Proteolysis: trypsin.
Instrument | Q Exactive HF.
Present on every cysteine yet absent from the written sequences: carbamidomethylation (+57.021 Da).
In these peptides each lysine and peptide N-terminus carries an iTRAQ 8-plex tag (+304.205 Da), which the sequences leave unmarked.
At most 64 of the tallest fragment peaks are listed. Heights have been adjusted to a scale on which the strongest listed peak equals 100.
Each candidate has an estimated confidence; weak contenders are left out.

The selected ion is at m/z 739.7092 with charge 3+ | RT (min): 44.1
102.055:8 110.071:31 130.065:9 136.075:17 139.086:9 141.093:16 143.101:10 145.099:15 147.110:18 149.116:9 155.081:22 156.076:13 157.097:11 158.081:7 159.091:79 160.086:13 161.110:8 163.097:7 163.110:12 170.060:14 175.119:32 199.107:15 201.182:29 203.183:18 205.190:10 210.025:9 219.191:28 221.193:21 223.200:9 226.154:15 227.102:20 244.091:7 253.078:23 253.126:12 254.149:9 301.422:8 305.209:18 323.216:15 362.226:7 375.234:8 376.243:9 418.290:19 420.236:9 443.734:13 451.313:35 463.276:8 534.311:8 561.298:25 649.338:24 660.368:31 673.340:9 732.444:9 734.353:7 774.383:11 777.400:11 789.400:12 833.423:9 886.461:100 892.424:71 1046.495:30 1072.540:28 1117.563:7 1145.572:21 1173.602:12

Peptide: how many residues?
Residue count: 18.

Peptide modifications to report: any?
No, nothing to report.

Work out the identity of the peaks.
886.461 = y8; 159.091 = immonium W; 892.424 = b6; 175.119 = y1; 660.368 = y6; 1046.495 = b8; 1072.540 = y9; 561.298 = y5; 649.338 = b4; 155.081 = int(PG); 1145.572 = b9; 227.102 = int(PE); 199.107 = int(PE-CO); 443.734 = y8²⁺; 789.400 = y7; 777.400 = b5; 157.097 = int(GV); 254.149 = int(PGV); 375.234 = y3; 463.276 = b2; 102.055 = immonium E; 534.311 = b3; 244.091 = int(DQ)

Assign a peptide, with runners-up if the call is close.
  GTADQDPGVWPEVGEISR (firm, 99%)

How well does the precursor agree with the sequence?
Error +1.9 ppm vs. calculated m/z 739.7078.